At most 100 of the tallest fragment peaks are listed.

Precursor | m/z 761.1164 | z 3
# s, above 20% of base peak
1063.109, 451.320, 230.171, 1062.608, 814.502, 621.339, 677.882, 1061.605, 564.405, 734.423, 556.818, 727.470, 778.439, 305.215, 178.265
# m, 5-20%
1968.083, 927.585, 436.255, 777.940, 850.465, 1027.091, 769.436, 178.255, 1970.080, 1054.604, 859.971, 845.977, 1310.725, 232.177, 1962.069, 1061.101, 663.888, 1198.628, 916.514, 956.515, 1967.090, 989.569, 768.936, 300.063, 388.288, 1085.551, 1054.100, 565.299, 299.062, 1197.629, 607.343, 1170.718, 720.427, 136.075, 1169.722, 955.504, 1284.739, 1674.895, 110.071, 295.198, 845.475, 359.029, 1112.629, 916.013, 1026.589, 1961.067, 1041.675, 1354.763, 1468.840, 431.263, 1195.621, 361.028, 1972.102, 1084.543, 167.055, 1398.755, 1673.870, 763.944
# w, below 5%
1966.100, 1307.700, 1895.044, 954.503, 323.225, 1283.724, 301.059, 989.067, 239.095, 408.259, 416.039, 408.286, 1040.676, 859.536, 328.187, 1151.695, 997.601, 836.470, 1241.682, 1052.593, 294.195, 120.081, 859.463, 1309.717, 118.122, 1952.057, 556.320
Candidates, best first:
- (+304.21)-MEK(+304.21)DELLSYIK(+304.21) (99%)
Modified residues: a TMTpro tag on the N-terminus, a TMTpro tag on K3 and a TMTpro tag on K11
Mass error: +2.3 ppm
Share of listed intensity explained: 44%
Cleavages seen: 10 of 10
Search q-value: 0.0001
Protein: CCA tRNA nucleotidyltransferase 1, mitochondrial (Trnt1, Q8K1J6)
Location: 422-432
Taxon: Mus musculus
Ions assigned:
136.075,imm(Y)
305.215,cleaved tag
408.259,a1
436.255,b1
451.320,y1
556.818,b4^2
564.405,y2
565.299,b2
621.339,b5^2
677.882,b6^2
727.470,y3
734.423,b7^2
768.936,b8-H2O^2
769.436,b8-H2O^2 isotope
777.940,b8^2
778.439,b8^2 isotope
814.502,y4
850.465,b9-H2O^2
916.013,b10^2
916.514,b10^2 isotope
927.585,y5
997.601,b3
1040.676,y6
1112.629,b4
1151.695,y7-H2O
1169.722,y7
1170.718,y7 isotope
1241.682,b5
1284.739,y8
1354.763,b6

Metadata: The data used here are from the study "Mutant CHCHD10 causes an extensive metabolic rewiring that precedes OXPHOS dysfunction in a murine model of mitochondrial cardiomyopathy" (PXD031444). The sample derives from Mus musculus. Sample conditions: material: heart. Digested with trypsin. Fragmentation by HCD; spectra measured on Orbitrap Fusion Lumos.